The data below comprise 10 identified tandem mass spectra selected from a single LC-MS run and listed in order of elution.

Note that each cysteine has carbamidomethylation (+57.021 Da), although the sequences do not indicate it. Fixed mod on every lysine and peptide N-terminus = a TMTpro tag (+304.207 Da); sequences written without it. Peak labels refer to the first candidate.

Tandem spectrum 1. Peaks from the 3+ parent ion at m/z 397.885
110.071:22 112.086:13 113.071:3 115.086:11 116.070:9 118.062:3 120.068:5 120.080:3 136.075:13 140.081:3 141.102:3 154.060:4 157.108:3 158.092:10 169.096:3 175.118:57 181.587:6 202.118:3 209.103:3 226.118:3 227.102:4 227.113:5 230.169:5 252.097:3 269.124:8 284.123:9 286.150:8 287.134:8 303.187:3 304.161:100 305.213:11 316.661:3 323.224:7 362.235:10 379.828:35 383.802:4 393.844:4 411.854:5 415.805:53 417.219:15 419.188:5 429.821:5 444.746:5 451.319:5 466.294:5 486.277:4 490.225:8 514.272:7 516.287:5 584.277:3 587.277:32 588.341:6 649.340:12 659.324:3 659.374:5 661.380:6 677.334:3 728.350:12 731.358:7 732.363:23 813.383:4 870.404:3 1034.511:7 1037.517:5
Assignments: 175.118 (y1 +R); 304.161 (y2 +E); 419.188 (y3 +D); 490.225 (y4 +A); 587.277 (y5 +P); 362.235 (b1 +G); 303.187 (b3^2+ +SR); 444.746 (b6^2+ +PAD); 157.108 (y1-H2O); 158.092 (y1-NH3); 286.150 (y2-H2O); 287.134 (y2-NH3); 813.383 (y7-NH3); 588.341 (b3-NH3); 284.123 (int PAD); 112.086 (imm R-NH3); 305.213 (whole tag)
Rank 1: GSRPADER [0.99]
Matched intensity: 44%; Species: Mus musculus

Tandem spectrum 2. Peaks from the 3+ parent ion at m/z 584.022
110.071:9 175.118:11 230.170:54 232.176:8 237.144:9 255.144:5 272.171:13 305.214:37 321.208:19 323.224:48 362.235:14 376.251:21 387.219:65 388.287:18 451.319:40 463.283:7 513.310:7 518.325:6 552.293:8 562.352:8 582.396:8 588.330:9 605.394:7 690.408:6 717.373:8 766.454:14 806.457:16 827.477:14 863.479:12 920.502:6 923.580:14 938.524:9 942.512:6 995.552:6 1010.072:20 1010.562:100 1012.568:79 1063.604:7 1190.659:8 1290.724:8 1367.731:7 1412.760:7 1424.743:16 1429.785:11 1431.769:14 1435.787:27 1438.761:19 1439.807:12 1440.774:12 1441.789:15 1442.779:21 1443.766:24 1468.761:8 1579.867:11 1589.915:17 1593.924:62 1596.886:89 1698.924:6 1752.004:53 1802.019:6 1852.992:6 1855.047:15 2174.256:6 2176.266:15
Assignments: 451.319 (y1 +K); 827.477 (y5); 942.512 (y6 +D); 923.580 (b3 +KAD); 995.552 (y7-H2O); 305.214 (whole tag)
Rank 1: KADSSTTK [0.90]
Matched intensity: 9%; Species: Mus musculus
Probably co-isolated: GTVQTEEKPR [z=3] - 175.118 (y1); 272.171 (y2); 463.283 (b2); 562.352 (b3); 690.408 (b4); 920.502 (b6); 1063.604 (y6)

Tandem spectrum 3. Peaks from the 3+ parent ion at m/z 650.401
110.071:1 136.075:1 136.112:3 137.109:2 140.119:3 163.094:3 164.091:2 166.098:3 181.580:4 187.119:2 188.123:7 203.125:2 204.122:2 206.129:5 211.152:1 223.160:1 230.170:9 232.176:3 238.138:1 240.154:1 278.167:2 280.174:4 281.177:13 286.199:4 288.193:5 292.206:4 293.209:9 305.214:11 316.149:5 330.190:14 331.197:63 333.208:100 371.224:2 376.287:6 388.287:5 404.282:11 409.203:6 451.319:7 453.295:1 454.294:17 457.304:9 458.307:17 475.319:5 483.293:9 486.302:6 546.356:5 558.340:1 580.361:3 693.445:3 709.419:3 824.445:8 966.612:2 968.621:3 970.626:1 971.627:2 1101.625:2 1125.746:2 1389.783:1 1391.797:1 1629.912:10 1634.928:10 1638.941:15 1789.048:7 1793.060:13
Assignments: 451.319 (y1 +K); 580.361 (y2 +E); 693.445 (y3 +L); 1125.746 (y4 +K); 404.282 (b1 +V); 475.319 (b2 +A); 546.356 (b3 +A); 709.419 (b4 +Y); 824.445 (b5 +D); 457.304 (b2-H2O); 376.287 (a1); 136.075 (imm Y); 305.214 (whole tag)
Rank 1: VAAYDKLEK [0.90]
Matched intensity: 15%; Species: Mus musculus

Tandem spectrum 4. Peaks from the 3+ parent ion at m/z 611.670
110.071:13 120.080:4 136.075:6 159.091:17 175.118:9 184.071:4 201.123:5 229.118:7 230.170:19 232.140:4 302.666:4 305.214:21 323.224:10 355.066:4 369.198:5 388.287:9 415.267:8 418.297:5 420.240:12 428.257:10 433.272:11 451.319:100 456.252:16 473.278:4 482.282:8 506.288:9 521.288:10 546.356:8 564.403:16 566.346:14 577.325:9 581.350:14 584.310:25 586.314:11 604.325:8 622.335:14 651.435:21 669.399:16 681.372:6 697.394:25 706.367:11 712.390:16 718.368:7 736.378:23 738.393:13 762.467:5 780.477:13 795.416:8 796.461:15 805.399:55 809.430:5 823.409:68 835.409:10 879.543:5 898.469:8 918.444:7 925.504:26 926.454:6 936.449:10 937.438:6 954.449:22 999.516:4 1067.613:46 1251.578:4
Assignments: 451.319 (y1 +K); 564.403 (y2 +I); 651.435 (y3 +S); 780.477 (y4 +E); 879.543 (y5 +V); 420.240 (b1 +D); 521.288 (b2 +T); 622.335 (b3 +T); 736.378 (b4 +N); 823.409 (b5 +S); 954.449 (b6 +M); 762.467 (y4-H2O); 604.325 (b3-H2O); 718.368 (b4-H2O); 805.399 (b5-H2O); 1251.578 (b9-H2O); 795.416 (a5); 926.454 (a6); 201.123 (int SI); 229.118 (int VE); 305.214 (whole tag)
Rank 1: DTTNSMVESIK [0.99]
Matched intensity: 47%; Species: Mus musculus
Probably co-isolated: NSAEETWMVIHGR [z=3] - 175.118 (y1); 232.140 (y2); 369.198 (y3); 482.282 (y4); 506.288 (b2); 577.325 (b3); 581.350 (y5); 706.367 (b4); 712.390 (y6); 835.409 (b5); 898.469 (y7); 999.516 (y8)

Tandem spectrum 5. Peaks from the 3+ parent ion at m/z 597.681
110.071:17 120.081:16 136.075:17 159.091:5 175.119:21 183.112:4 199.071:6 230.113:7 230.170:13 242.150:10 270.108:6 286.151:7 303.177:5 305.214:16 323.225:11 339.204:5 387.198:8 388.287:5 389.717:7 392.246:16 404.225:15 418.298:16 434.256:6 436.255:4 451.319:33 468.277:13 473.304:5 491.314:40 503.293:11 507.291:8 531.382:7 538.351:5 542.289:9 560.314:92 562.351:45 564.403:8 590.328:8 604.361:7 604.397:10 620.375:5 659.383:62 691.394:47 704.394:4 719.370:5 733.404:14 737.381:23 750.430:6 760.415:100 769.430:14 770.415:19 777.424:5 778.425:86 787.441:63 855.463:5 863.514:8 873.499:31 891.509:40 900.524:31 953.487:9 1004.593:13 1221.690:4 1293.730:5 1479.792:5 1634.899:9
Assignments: 175.119 (y1 +R); 303.177 (y2 +Q); 404.225 (y3 +T); 503.293 (y4 +V); 560.314 (y5 +G); 659.383 (y6 +V); 787.441 (y7 +Q); 900.524 (y8 +L); 392.246 (b1 +S); 491.314 (b2 +V); 562.351 (b3 +A); 691.394 (b4 +E); 778.425 (b5 +S); 891.509 (b6 +L); 1004.593 (b7 +L); 286.151 (y2-NH3); 387.198 (y3-NH3); 769.430 (y7-H2O); 770.415 (y7-NH3); 473.304 (b2-H2O); 760.415 (b5-H2O); 873.499 (b6-H2O); 750.430 (a5); 863.514 (a6); 230.113 (int TQ); 242.150 (int LQ); 305.214 (whole tag)
Rank 1: SVAESLLQVGVTQR [0.99]
Matched intensity: 71%; Species: Mus musculus

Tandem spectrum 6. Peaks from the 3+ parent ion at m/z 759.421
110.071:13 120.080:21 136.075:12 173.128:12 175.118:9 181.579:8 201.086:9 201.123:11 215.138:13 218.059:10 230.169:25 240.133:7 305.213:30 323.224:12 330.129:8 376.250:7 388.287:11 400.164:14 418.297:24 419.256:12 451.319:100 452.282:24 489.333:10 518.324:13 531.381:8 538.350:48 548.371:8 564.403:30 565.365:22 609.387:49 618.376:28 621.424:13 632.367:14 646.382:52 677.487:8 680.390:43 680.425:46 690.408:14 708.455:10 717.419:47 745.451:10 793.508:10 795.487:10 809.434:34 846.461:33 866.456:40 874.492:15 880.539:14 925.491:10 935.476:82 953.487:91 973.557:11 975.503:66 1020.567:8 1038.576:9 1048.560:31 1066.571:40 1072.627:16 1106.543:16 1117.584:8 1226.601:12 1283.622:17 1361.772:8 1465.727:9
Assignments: 451.319 (y1 +K); 538.350 (y2 +S); 609.387 (y3 +A); 680.425 (y4 +A); 793.508 (y5 +I); 880.539 (y6 +S); 452.282 (b1 +F); 565.365 (b2 +L); 680.390 (b3 +D); 809.434 (b4 +E); 866.456 (b5 +G); 953.487 (b6 +S); 1066.571 (b7 +L); 1226.601 (b8 +C); 1283.622 (b9 +G); 935.476 (b6-H2O); 1048.560 (b7-H2O); 1465.727 (b11-H2O); 925.491 (a6); 1038.576 (a7); 173.128 (int SL-CO); 201.123 (int SL); 218.059 (int CG); 120.080 (imm F); 305.213 (whole tag)
Rank 1: FLDEGSLCGLSIAASK [0.99]
Matched intensity: 56%; Species: Mus musculus
Probably co-isolated: NVQAEEMVEFSSGLK [z=3] - 518.324 (b2); 564.403 (y2); 621.424 (y3); 646.382 (b3); 708.455 (y4); 717.419 (b4); 795.487 (y5); 846.461 (b5); 975.503 (b6); 1106.543 (b7)

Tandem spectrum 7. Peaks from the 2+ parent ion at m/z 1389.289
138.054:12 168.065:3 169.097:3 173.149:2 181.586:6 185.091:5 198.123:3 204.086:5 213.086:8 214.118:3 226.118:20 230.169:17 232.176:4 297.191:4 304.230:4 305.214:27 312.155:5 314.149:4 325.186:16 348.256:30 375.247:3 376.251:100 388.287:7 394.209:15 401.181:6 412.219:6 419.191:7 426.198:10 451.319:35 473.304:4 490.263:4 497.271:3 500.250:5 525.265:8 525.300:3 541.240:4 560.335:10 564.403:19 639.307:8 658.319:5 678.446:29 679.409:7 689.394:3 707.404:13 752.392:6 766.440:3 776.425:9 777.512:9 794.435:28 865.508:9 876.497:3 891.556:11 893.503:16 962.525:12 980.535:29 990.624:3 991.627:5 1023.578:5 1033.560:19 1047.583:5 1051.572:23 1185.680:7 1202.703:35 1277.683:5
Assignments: 451.319 (y1 +K); 564.403 (y2 +L); 678.446 (y3 +N); 777.512 (y4 +V); 891.556 (y5 +N); 990.624 (y6 +V); 1202.703 (y8 +PD); 376.251 (b1 +A); 473.304 (b2 +P); 560.335 (b3 +S); 707.404 (b4 +F); 794.435 (b5 +S); 893.503 (b6 +V); 980.535 (b7 +S); 1051.572 (b8 +A); 1185.680 (y8-NH3); 689.394 (b4-H2O); 776.425 (b5-H2O); 962.525 (b7-H2O); 1033.560 (b8-H2O); 348.256 (a1); 679.409 (a4); 766.440 (a5); 865.508 (a6); 1023.578 (a8); 169.097 (int AP); 185.091 (int PS); 198.123 (int PQ-CO); 213.086 (int PD); 214.118 (int VN); 226.118 (int PQ); 312.155 (int PDV); 325.186 (int PQV); 412.219 (int PQVS); 419.191 (int PSFS); 426.198 (int PDVN); 525.265 (int PDVNV); 525.300 (int PQVSI); 639.307 (int PDVNVN); 305.214 (whole tag)
Rank 1: APSFSVSAPQVSIPDVNVNLK [0.99]
Matched intensity: 81%; Species: Mus musculus

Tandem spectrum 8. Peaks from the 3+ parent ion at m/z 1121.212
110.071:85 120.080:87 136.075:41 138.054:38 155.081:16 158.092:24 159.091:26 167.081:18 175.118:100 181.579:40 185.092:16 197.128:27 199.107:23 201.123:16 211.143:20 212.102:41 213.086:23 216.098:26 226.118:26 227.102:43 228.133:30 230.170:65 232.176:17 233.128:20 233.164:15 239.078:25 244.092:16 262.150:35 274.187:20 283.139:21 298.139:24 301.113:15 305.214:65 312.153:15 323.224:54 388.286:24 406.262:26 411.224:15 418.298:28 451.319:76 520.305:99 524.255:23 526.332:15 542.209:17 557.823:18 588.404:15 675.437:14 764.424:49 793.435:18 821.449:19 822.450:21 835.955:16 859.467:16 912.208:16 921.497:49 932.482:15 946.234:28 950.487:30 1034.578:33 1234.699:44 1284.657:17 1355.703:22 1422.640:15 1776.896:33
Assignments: 175.118 (y1 +R); 274.187 (y2 +V); 793.435 (y6); 921.497 (y7 +Q); 1034.578 (y8 +L); 1234.699 (y10 +SL); 406.262 (b1 +T); 520.305 (b2 +N); 764.424 (b4 +PF); 821.449 (b5 +G); 950.487 (b6 +E); 158.092 (y1-NH3); 932.482 (b6-H2O); 1422.640 (b11-NH3); 298.139 (int PEA); 542.209 (int PEAED); 120.080 (imm F); 305.214 (whole tag)
Rank 1: TNPFGETEDGSFPEAEDSLLQQMFIVR [0.90]
Matched intensity: 37%; Species: Mus musculus

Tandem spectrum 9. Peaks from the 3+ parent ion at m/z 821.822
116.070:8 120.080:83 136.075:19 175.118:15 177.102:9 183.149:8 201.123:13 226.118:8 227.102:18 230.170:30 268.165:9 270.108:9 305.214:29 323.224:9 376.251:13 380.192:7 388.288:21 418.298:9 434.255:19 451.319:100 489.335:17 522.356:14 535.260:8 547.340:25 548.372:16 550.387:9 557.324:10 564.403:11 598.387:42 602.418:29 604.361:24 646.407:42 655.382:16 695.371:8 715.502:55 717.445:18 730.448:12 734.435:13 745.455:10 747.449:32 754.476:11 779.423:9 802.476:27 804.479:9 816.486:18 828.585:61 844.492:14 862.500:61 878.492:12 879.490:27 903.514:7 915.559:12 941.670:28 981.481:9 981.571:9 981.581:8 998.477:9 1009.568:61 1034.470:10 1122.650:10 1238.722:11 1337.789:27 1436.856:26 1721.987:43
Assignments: 451.319 (y1 +K); 376.251 (b1 +A); 489.335 (b2 +L); 602.418 (b3 +L); 715.502 (b4 +L); 828.585 (b5 +L); 941.670 (b6 +L); 816.486 (y5-CH4SO); 903.514 (y6-CH4SO); 305.214 (whole tag)
Rank 1: ALLLLLVGGVDQSPQGM(ox)K [0.90]
Matched intensity: 26%; Species: Mus musculus

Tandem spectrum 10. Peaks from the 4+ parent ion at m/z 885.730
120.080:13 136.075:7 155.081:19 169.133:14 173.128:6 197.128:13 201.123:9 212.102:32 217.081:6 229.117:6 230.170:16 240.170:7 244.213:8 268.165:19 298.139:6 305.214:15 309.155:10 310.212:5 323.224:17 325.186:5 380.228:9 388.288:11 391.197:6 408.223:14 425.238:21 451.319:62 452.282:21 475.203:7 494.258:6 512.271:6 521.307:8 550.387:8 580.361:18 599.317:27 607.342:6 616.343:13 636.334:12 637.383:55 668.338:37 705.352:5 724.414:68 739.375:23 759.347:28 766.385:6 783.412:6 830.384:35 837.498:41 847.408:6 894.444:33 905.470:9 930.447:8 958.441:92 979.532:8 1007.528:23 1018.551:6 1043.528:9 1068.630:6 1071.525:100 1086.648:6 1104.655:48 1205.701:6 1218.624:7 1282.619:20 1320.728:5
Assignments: 451.319 (y1 +K); 580.361 (y2 +E); 637.383 (y3 +G); 724.414 (y4 +S); 837.498 (y5 +L); 1104.655 (y8 +PGI); 1205.701 (y9 +T); 1320.728 (y10 +D); 452.282 (b1 +F); 599.317 (b2 +M(ox)); 759.347 (b3 +C); 830.384 (b4 +A); 958.441 (b5 +Q); 1071.525 (b6 +L); 1282.619 (b8 +PN); 1086.648 (y8-H2O); 766.385 (b4-CH4SO); 894.444 (b5-CH4SO); 1007.528 (b6-CH4SO); 1218.624 (b8-CH4SO); 930.447 (a5); 1043.528 (a6); 155.081 (int PG); 169.133 (int PV-CO); 173.128 (int SI-CO); 197.128 (int PV); 201.123 (int SI); 212.102 (int PN); 217.081 (int DT); 229.117 (int LD); 268.165 (int PGI); 309.155 (int PNP); 310.212 (int PVL); 325.186 (int LPN); 408.223 (int PNPV); 425.238 (int PVLD); 512.271 (int PVLDS); 521.307 (int PNPVL); 636.334 (int PNPVLD); 120.080 (imm F); 305.214 (whole tag)
Rank 1: FM(ox)CAQLPNPVLDSISIIDTPGILSGEK [0.99]
Matched intensity: 80%; Species: Mus musculus

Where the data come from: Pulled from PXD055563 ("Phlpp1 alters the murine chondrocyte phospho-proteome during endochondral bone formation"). The sample originates from Mus musculus. Cell lysis in SDS/TEAB, S-trap trypsin digestion, TMTpro labelling, basic pH fractionation into 12 concatenated fractions; part analysed as total proteome, rest Fe-NTA phosphopeptide enriched; nanoLC C18 120 min gradient, Orbitrap Eclipse DDA. Sample conditions: material: chondrocytes; extract: total protein (unenriched); fraction: 12. Digestion of the proteins employed trypsin.